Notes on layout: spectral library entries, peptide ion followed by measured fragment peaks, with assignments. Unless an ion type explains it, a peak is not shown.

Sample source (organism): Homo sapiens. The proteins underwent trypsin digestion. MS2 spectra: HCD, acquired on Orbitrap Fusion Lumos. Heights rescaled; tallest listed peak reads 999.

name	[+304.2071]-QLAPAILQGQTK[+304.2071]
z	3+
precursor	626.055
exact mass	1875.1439
  Peak m/z  INTENSITY        Ion
   141.102         48 int(AP-CO)
   169.097        128    int(AP)
   186.087         72    int(QG)
   240.135         33   int(APA)
   242.150         80    int(LQ)
   282.181         88   int(LAP)
   299.172         40   int(LQG)
   305.215         42 intact tag
   331.711         58  y3-H2O 2+
   424.252         79  y5-H2O 2+
   433.273        175         b1
   451.320        486         y1
   546.357        284         b2
   552.368        356         y2
   617.395        999         b3
   662.416         32     y3-H2O
   680.426         87         y3
   719.441         35     y4-H2O
   720.423         82     y4-NH3
   737.448        466         y4
   757.488         63         a5
   785.485        808         b5
   848.480        135     y5-NH3
   865.506        124         y5
   870.574         67         a6
   898.569        448         b6
   978.591         61         y6
  1011.653        159         b7
Probability: 0.99